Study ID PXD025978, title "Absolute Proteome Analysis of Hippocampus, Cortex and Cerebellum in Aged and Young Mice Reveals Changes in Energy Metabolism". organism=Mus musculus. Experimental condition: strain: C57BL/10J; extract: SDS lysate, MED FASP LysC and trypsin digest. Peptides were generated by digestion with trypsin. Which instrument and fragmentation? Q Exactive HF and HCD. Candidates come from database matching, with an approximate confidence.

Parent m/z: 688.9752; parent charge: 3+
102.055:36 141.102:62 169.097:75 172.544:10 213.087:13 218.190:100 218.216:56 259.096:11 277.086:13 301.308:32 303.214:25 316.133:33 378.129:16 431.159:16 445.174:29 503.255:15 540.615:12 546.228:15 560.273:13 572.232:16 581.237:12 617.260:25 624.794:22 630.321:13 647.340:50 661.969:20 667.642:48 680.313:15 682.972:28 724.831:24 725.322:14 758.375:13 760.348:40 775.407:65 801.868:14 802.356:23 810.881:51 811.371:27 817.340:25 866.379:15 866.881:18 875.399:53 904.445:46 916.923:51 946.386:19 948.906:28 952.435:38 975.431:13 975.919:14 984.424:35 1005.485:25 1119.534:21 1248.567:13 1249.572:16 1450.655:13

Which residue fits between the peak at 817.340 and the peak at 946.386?
Peak-to-peak difference 129.046; matches glutamate (E), residue mass 129.043.

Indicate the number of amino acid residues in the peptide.
It has 18 residues.

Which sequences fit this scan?
PAM(ox)ETAAEENTEQSQERK
Match probability: 99%

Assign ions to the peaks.
y2 = 303.214 | y5 = 647.340 | y6 = 775.407 | y7 = 904.445 | y8 = 1005.485 | y8(2+) = 503.255 | y9 = 1119.534 | y9(2+) = 560.273 | y10 = 1248.567 | y10(2+) = 624.794 | y12(2+) = 724.831 | y13(2+) = 760.348 | y14(2+) = 810.881 | y15(2+) = 875.399 | y16(2+) = 948.906 | y17(2+) = 984.424 | b2 = 169.097 | b3 = 316.133 | b4 = 445.174 | b5 = 546.228 | b6 = 617.260 | b8 = 817.340 | b9 = 946.386 | y5-NH3 = 630.321 | y6-NH3 = 758.375 | y11-H2O(2+) = 680.313 | y14-H2O(2+) = 801.868 | y14-NH3(2+) = 802.356 | y15-H2O(2+) = 866.379 | y15-NH3(2+) = 866.881 | y17-CH4SO(2+) = 952.435 | y17-H2O(2+) = 975.431 | y17-NH3(2+) = 975.919 | a2 = 141.102 | precursor-CH4SO(3+) = 667.642 | precursor-H2O(3+) = 682.972 | internal M(ox)E = 277.086 | imm E = 102.055 | y10 M+1 = 1249.572

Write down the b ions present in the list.
b2, b3, b4, b5, b6, b8 and b9.